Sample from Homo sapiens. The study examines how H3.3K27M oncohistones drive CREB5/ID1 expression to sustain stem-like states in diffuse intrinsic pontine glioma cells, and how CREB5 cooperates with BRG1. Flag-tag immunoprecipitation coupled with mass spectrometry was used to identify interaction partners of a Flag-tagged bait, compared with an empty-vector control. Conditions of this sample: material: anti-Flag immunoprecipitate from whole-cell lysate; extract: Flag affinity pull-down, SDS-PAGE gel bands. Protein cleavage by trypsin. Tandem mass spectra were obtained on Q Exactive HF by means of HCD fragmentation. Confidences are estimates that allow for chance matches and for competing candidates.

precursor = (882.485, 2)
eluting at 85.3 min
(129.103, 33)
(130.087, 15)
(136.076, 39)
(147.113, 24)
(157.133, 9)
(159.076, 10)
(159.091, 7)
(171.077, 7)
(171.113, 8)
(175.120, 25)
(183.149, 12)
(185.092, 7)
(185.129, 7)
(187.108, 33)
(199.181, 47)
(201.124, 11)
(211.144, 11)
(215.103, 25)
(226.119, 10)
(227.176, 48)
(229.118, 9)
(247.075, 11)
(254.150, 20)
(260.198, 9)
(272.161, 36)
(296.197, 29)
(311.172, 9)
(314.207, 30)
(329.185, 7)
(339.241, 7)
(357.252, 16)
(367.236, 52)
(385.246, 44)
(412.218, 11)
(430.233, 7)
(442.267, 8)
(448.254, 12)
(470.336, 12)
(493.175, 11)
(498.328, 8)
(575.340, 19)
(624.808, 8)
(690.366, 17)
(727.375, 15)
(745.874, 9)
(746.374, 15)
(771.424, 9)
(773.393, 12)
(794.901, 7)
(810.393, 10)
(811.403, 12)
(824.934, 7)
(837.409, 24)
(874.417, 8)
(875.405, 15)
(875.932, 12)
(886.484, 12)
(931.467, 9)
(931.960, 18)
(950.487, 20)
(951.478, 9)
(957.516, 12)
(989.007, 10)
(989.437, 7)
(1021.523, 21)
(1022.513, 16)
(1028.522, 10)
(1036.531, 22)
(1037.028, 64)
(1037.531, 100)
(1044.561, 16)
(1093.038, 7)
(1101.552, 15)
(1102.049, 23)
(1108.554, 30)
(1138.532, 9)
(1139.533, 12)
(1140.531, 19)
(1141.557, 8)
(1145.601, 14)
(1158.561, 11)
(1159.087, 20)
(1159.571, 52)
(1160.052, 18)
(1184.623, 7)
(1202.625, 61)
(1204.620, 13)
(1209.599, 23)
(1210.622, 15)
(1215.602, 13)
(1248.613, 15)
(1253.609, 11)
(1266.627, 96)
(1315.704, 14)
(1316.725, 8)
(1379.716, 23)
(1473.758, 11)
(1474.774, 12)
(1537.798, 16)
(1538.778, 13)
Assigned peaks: 129.103 y1-H2O | 130.087 y1-NH3 | 147.113 y1 | 199.181 a2 | 227.176 b2 | 254.150 internal-LSA-H2O | 260.198 y2 | 272.161 internal-LSA | 296.197 b3-H2O | 314.207 b3 | 329.185 internal-SAIG | 357.252 a4 | 367.236 b4-H2O | 385.246 b4 | 470.336 a5 | 498.328 b5 | 575.340 y5 | 624.808 y12-H2O++ | 690.366 y6 | 837.409 y7 | 886.484 y8-CH4SO | 950.487 y8 | 1021.523 y9 | 1044.561 y10-CH4SO | 1108.554 y10 | 1145.601 y11-CH4SO | 1202.625 y12-CH4SO | 1209.599 y11 | 1248.613 y12-H2O | 1266.627 y12 | 1315.704 y13-CH4SO | 1379.716 y13
Candidate: LLSAIGTSAIM[Oxidation]DSDLLK
P(correct): 99%
Close rivals: nothing close
Monoisotopic mass: 1762.9387 Da
Intensity explained: 45%
Backbone bonds with an ion: 13 of 16
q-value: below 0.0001
Protein match: Histone-lysine N-methyltransferase SETD1A (SETD1A, O15047)
Location: 1543-1559
Measured neutral mass: 1762.955 Da